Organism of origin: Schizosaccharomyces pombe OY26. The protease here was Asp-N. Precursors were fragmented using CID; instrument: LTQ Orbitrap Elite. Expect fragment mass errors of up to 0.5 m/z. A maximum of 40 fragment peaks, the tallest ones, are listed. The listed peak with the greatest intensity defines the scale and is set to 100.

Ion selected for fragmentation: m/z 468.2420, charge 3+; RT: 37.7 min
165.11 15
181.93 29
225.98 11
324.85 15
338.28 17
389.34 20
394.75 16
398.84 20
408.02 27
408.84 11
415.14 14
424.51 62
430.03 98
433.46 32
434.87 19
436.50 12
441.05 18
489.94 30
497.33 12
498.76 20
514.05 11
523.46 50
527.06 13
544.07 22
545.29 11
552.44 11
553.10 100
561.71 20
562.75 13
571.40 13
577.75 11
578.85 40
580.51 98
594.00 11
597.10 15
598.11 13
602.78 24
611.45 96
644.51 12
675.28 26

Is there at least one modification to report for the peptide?
No.

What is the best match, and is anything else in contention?
DKYHALHKEVY
ID confidence: confident
Not ruled out: none close

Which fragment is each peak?
y1 at 181.93, y5 at 675.28, y5²⁺ at 338.28, y6²⁺ at 394.75, y8²⁺ at 498.76, y9²⁺ at 580.51, y10²⁺ at 644.51, b4 at 544.07, b7²⁺ at 433.46, b8²⁺ at 497.33, b9²⁺ at 561.71, b10²⁺ at 611.45, b2-H2O or y5³⁺ at 225.98, y7²⁺ or y10³⁺ at 430.03

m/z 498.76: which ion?
m/z: 498.76 | Ion: y8²⁺ | Description: the last 8 residues (HALHKEVY), charge 2+

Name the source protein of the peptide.
Probable methionine--tRNA ligase, cytoplasmic (rar1, Q9UUF2), residues 292 to 302.

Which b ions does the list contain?
b4, b7, b8, b9 and b10.

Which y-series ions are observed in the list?
y1, y5, y6, y8, y9 and y10.